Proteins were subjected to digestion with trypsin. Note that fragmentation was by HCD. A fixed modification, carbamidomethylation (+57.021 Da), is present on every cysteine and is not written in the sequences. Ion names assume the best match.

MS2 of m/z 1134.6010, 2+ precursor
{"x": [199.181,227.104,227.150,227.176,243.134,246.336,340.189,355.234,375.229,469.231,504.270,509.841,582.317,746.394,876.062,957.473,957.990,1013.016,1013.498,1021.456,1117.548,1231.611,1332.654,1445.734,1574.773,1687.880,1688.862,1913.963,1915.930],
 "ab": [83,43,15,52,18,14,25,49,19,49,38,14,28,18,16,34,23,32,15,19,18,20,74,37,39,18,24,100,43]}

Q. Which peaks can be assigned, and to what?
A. 375.23 [y(3) +VEK]; 504.27 [y(4) +E]; 746.39 [y(6) +EI]; 1117.55 [y(9) +EEL]; 1231.61 [y(10) +N]; 1332.65 [y(11) +T]; 1445.73 [y(12) +I]; 1574.77 [y(13) +E]; 1687.88 [y(14) +I]; 1913.96 [y(16) +PE]; 957.47 [y(16)++]; 227.18 [b(2) +II]; 355.23 [b(3) +Q]; 1013.02 [y(17)-NH3++]; 199.18 [a(2)]; 227.10 [int PE]; 243.13 [int EI]; 340.19 [int PEI]; 469.23 [int PEIE]; 582.32 [int PEIEI]

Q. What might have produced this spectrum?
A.
1. IIQPEIEITNEELEIEVEK (99%)

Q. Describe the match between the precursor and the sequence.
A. With a calculated m/z of 1134.5965, the error comes to +4.0 ppm.